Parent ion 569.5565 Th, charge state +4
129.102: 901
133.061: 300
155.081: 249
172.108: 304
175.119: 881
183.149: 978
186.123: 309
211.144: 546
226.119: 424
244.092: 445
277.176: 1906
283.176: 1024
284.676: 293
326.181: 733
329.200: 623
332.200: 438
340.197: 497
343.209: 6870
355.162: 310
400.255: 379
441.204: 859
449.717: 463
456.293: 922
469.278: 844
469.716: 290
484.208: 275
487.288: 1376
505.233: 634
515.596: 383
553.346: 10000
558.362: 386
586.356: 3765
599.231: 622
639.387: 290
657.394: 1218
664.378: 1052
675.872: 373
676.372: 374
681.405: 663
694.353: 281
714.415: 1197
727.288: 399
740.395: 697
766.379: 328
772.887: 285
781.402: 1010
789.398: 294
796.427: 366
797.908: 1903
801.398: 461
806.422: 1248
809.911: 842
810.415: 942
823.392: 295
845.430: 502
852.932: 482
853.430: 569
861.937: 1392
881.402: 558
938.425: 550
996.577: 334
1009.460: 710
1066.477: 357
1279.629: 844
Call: KASLSVAGPGKPQEEDQPLPAR
Estimated confidence: 99%
Other candidates: none close
PTMs: none | Calculated monoisotopic mass: 2274.1968 Da | Mass error: +0.0 ppm | Explained intensity: 85% | Bond coverage: 13 of 21 | Precursor neutral mass: 2274.197 Da
Marked peaks:
- 553.346: y5
- 343.209: y3
- 586.356: b6
- 277.176: y5++
- 797.908: b16++
- 861.937: b17++
- 487.288: b5
- 657.394: b7
- 714.415: b8
- 664.378: y6-NH3
- 283.176: PGK internal
- 781.402: y14++
- 183.149: PL-CO internal
- 810.415: y15++ iso1
- 456.293: y4
- 175.119: y1
- 469.278: b5-H2O
- 1279.629: y11
- 809.911: y15++
- 326.181: y3-NH3
- 740.395: b15++
- 681.405: y6
- 329.200: b7++
- 599.231: PQEED internal
- 853.430: b17-NH3++
- 211.144: PL internal
- 845.430: y16++
- 340.197: GPGK internal
- 852.932: b17-H2O++
- 801.398: y15-NH3++
- 244.092: DQ internal
- 226.119: PQ internal
- 727.288: PQEEDQ internal
- 558.362: a6
- 400.255: b4
- 676.372: b14++ iso1
- 675.872: b14++
- 796.427: y7
- 996.577: b11
- 355.162: PQE internal
- 186.123: GK internal
- 172.108: y3++
- 789.398: b16-NH3++
- 284.676: b6-H2O++
- 639.387: b7-H2O
- 772.887: y14-NH3++
- 155.081: GP internal

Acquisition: Experimental condition: run type: standard. Ions fragmented via HCD. No biological sample was used; the peptides were synthesised.